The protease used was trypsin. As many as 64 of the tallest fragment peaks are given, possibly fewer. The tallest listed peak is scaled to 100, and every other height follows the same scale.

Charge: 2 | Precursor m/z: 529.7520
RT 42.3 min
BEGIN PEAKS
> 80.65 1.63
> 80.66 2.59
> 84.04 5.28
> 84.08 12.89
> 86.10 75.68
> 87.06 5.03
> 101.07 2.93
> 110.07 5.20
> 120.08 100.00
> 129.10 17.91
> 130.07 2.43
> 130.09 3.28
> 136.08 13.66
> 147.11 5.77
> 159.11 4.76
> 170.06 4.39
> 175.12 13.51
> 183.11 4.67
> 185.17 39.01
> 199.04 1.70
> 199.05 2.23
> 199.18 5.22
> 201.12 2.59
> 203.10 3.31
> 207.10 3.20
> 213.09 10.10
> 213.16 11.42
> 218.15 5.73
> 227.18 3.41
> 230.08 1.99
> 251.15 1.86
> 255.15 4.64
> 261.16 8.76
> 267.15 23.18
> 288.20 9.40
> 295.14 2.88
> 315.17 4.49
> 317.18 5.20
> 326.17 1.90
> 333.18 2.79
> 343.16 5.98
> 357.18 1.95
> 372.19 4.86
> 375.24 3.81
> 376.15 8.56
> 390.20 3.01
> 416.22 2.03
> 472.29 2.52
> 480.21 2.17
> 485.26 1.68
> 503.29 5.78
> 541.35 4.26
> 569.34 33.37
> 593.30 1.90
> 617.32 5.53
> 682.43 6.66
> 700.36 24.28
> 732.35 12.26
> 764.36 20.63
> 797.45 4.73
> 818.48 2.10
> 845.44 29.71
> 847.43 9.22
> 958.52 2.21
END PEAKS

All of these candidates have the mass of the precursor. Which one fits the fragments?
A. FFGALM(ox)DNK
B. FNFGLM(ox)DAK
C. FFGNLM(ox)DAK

(C)

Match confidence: 0.99
Peaks accounted for:
147.11: y1
218.15: y2
333.18: y3
480.21: y4
593.30: y5
764.36: y7
295.14: b2
129.10: y1-H2O
130.09: y1-NH3
201.12: y2-NH3
315.17: y3-H2O
416.22: y4-CH4SO
700.36: y7-CH4SO
847.43: y8-CH4SO
267.15: a2
376.15: int LM(ox)D
84.08: immonium K-NH3
86.10: immonium L/I
87.06: immonium N
120.08: immonium F
Probable co-eluting peptide: VLLDNLENK (2+, m/z 529.30): b2 213.16, y2 261.16, y3 390.20, y5 617.32, y6 732.35, y7 845.44, y8 958.52